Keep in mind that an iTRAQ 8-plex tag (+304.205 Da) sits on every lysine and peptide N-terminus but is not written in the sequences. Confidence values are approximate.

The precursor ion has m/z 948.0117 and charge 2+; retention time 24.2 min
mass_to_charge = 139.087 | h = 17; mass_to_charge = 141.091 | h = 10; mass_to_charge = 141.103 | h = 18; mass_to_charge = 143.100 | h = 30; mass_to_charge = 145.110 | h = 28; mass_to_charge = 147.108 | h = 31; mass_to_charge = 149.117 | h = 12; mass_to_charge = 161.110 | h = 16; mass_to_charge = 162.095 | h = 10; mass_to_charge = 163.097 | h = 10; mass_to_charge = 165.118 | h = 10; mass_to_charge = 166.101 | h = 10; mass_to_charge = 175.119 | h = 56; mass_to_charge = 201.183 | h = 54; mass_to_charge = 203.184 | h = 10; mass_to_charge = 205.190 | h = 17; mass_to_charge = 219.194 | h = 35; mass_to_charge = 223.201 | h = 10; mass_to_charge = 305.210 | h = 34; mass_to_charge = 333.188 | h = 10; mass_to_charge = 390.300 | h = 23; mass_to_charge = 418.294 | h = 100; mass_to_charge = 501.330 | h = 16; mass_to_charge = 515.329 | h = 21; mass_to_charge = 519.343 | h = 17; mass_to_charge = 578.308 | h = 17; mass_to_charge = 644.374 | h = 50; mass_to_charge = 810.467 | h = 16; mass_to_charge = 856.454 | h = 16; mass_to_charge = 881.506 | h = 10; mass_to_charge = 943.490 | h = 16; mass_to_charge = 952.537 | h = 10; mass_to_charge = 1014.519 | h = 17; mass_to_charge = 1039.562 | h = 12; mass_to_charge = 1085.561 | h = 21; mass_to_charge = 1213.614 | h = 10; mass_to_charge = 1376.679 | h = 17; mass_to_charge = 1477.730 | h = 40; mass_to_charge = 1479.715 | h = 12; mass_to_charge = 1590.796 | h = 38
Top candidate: ITYQAASPDEGALVR 99%
Mods: only the fixed ones
Chemical formula: C76[13C]7H135N22[15N]O27
Precursor mass error: -0.8 ppm
Share of listed intensity explained: 55%
Backbone bonds with an ion: 10 of 14
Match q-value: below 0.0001
Precursor neutral mass: 1894.009 Da
Order taken from the database: P8-D9, G11-V14
Peak identities:
mass_to_charge = 139.087 | h = 17 | annotation = unknown; mass_to_charge = 141.091 | h = 10 | annotation = unknown; mass_to_charge = 141.103 | h = 18 | annotation = unknown; mass_to_charge = 143.100 | h = 30 | annotation = unknown; mass_to_charge = 145.110 | h = 28 | annotation = unknown; mass_to_charge = 147.108 | h = 31 | annotation = unknown; mass_to_charge = 149.117 | h = 12 | annotation = unknown; mass_to_charge = 161.110 | h = 16 | annotation = unknown; mass_to_charge = 162.095 | h = 10 | annotation = unknown; mass_to_charge = 163.097 | h = 10 | annotation = unknown; mass_to_charge = 165.118 | h = 10 | annotation = unknown; mass_to_charge = 166.101 | h = 10 | annotation = unknown; mass_to_charge = 175.119 | h = 56 | annotation = y1; mass_to_charge = 201.183 | h = 54 | annotation = unknown; mass_to_charge = 203.184 | h = 10 | annotation = unknown; mass_to_charge = 205.190 | h = 17 | annotation = unknown; mass_to_charge = 219.194 | h = 35 | annotation = unknown; mass_to_charge = 223.201 | h = 10 | annotation = unknown; mass_to_charge = 305.210 | h = 34 | annotation = tag ion; mass_to_charge = 333.188 | h = 10 | annotation = unknown; mass_to_charge = 390.300 | h = 23 | annotation = a1; mass_to_charge = 418.294 | h = 100 | annotation = b1; mass_to_charge = 501.330 | h = 16 | annotation = b2-18; mass_to_charge = 515.329 | h = 21 | annotation = y5; mass_to_charge = 519.343 | h = 17 | annotation = b2; mass_to_charge = 578.308 | h = 17 | annotation = unknown; mass_to_charge = 644.374 | h = 50 | annotation = y6; mass_to_charge = 810.467 | h = 16 | annotation = b4; mass_to_charge = 856.454 | h = 16 | annotation = y8; mass_to_charge = 881.506 | h = 10 | annotation = b5; mass_to_charge = 943.490 | h = 16 | annotation = y9; mass_to_charge = 952.537 | h = 10 | annotation = b6; mass_to_charge = 1014.519 | h = 17 | annotation = y10; mass_to_charge = 1039.562 | h = 12 | annotation = b7; mass_to_charge = 1085.561 | h = 21 | annotation = y11; mass_to_charge = 1213.614 | h = 10 | annotation = y12; mass_to_charge = 1376.679 | h = 17 | annotation = y13; mass_to_charge = 1477.730 | h = 40 | annotation = y14; mass_to_charge = 1479.715 | h = 12 | annotation = unknown; mass_to_charge = 1590.796 | h = 38 | annotation = unknown

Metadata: The biological material was derived from Acanthochromis polyacanthus. Digestion of the proteins employed trypsin. The instrument was Q Exactive HF.